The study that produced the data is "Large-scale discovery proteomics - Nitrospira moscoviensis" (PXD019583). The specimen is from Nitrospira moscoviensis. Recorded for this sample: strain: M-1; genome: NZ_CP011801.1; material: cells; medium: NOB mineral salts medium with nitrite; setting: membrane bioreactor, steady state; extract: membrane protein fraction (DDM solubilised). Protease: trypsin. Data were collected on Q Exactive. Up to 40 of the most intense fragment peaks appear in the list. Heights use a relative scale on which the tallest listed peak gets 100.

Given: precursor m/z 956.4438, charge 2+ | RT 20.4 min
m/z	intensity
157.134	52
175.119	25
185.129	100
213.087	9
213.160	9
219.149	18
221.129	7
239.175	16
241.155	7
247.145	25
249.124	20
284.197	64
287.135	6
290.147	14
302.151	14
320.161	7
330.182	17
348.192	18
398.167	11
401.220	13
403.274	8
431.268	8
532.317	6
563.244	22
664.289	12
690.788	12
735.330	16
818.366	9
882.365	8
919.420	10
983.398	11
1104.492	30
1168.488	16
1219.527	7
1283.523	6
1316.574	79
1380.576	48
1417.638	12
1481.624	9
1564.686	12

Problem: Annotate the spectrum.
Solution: y1 +R = 175.119 | y2 +D = 290.147 | y5 +GSE = 563.244 | y6 +T = 664.289 | y7 +A = 735.330 | y8 +M[+15.9949] = 882.365 | y11 +GQT = 1168.488 | y12 +D = 1283.523 | y13 +P = 1380.576 | y13²⁺ = 690.788 | y14 +T = 1481.624 | b2 +AI = 185.129 | b3 +V = 284.197 | b4 +F = 431.268 | b5 +T = 532.317 | y8-CH4SO = 818.366 | y9-CH4SO = 919.420 | y11-CH4SO = 1104.492 | y12-CH4SO = 1219.527 | y13-CH4SO = 1316.574 | y15-CH4SO = 1564.686 | a2 = 157.134 | a4 = 403.274 | int PD = 213.087 | int IV = 213.160 | int VF-CO = 219.149 | int FT-CO = 221.129 | int VF = 247.145 | int FT = 249.124 | int GQT = 287.135 | int VFT-H2O = 330.182 | int VFT = 348.192 | int PDGQ = 398.167

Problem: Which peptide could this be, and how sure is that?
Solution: AIVFTPDGQTM[+15.9949]ATGSEDR, 99%

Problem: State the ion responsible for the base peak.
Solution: The signal at m/z 185.129 is annotated b2: the first 2 residues (AI), charge 1+.